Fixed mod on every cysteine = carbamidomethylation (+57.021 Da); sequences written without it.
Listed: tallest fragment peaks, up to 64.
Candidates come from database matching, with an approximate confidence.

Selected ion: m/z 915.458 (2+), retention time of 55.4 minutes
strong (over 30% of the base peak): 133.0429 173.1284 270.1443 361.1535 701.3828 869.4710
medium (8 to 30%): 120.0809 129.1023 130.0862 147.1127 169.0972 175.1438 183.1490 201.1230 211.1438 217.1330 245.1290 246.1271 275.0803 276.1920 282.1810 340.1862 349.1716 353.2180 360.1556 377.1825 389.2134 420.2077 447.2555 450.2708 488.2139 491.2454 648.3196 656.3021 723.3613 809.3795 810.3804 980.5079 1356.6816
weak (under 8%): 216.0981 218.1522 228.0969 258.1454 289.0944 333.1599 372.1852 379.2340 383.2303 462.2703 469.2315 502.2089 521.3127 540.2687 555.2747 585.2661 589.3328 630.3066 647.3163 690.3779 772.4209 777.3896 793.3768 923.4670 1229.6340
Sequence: SLCIPFDQPAPIAASDK
How sure: confident
Next best: none
Modifications: only the fixed ones
Monoisotopic mass: 1828.9029 Da
Share of listed intensity explained: 55%
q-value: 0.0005
Interpreted peaks: immonium F = 120.08 | y1-H2O = 129.10 | y1-NH3 = 130.09 | immonium C(cam) = 133.04 | y1 = 147.11 | a2 = 173.13 | b2 = 201.12 | internal-API = 282.18 | a3 = 333.16 | y3 = 349.17 | internal-APIA = 353.22 | internal-PFD = 360.16 | b3 = 361.15 | internal-PAPI = 379.23 | y4 = 420.21 | internal-PAPIA = 450.27 | internal-PFDQ = 488.21 | y5 = 491.25 | internal-PIAASD = 555.27 | internal-PFDQP = 585.27 | internal-PFDQPA = 656.30 | y7 = 701.38 | y8 = 772.42 | y9 = 869.47 | y10-NH3 = 980.51 | y13 = 1356.68

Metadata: Taxonomy: Drosophila melanogaster. The peptides result from digestion with trypsin. Data were collected with HCD fragmentation on Q Exactive.